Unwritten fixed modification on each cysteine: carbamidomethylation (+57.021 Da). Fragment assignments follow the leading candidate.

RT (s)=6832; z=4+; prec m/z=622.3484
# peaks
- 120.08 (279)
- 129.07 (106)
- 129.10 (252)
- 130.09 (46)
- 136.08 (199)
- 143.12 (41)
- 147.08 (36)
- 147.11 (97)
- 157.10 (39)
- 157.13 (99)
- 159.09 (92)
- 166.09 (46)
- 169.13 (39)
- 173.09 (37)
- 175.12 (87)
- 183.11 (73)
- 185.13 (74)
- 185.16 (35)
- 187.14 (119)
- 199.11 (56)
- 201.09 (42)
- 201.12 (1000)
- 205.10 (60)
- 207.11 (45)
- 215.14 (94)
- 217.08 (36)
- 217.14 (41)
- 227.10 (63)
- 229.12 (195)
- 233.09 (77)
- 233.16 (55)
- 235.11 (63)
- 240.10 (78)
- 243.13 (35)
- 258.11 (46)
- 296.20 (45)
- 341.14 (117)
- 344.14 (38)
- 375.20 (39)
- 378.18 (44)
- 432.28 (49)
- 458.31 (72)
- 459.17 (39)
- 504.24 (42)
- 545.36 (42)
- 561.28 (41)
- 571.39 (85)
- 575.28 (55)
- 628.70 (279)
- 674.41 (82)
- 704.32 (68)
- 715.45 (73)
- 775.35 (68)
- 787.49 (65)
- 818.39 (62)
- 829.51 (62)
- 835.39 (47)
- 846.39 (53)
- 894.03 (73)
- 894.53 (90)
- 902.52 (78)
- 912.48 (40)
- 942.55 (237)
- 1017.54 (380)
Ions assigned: 175.12 (y1 +R), 458.31 (y4 +VIA), 571.39 (y5 +L), 715.45 (y12^2+), 829.51 (y14^2+ +LD), 894.03 (y15^2+ +E), 942.55 (y16^2+ +P), 628.70 (y16^3+), 258.11 (b2 +EQ), 240.10 (b2-H2O), 341.14 (b3-H2O), 136.08 (imm. Y), 894.53 (y15^2+ 13C)
Call: EQTMLPELDLRGIYQKLVIAR, 90%
Modifications: none | Chemical formula: C111H188N30O32S | Monoisotopic mass: 2485.3727 Da | Mass error: -3.3 ppm | Matched intensity: 24% | Bond coverage: 8 of 20 | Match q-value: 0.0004 | Species: Mus musculus | Stretches of unproven order: E1-Q2, T3-L5, L8-D9, L10-K16, V18-A20

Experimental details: Organism: Mus musculus. Quadriceps lysate (1 mg protein) enriched on multiplexed kinase inhibitor beads, then reduced, alkylated and digested with trypsin; C18 cleanup; nanoLC C18 120-min gradient; Orbitrap data-dependent acquisition with HCD. The sample: strain: C57BL/6J; material: quadriceps muscle; extract: multiplexed kinase inhibitor bead enrichment. Proteins were digested with trypsin. Fragment spectra were generated by HCD and measured on Q Exactive HF.